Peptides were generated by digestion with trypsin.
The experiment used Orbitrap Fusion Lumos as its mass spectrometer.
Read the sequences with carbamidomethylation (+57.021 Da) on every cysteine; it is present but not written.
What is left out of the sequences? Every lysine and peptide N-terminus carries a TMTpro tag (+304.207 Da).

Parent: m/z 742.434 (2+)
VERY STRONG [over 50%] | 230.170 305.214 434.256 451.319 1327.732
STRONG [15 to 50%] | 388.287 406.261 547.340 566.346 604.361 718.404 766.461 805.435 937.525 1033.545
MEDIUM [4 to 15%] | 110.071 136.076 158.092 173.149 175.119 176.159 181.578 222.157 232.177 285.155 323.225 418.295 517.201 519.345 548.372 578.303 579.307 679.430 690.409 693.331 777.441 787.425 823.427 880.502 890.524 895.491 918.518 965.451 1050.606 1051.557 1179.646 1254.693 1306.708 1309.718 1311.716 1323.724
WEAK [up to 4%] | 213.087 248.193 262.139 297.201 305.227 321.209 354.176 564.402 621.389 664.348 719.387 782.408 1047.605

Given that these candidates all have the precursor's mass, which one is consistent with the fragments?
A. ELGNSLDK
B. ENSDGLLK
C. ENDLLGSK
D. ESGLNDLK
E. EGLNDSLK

Select A (ELGNSLDK).

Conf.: confident
Interpreted peaks:
285.16 internal-LGN
305.21 whole tag
406.26 a1
434.26 b1
451.32 y1
519.35 a2
547.34 b2
566.35 y2
604.36 b3
679.43 y3
690.41 a4
718.40 b4
766.46 y4
777.44 a5
787.43 b5-18
805.44 b5
880.50 y5
890.52 a6
918.52 b6
937.53 y6
1033.55 b7
1050.61 y7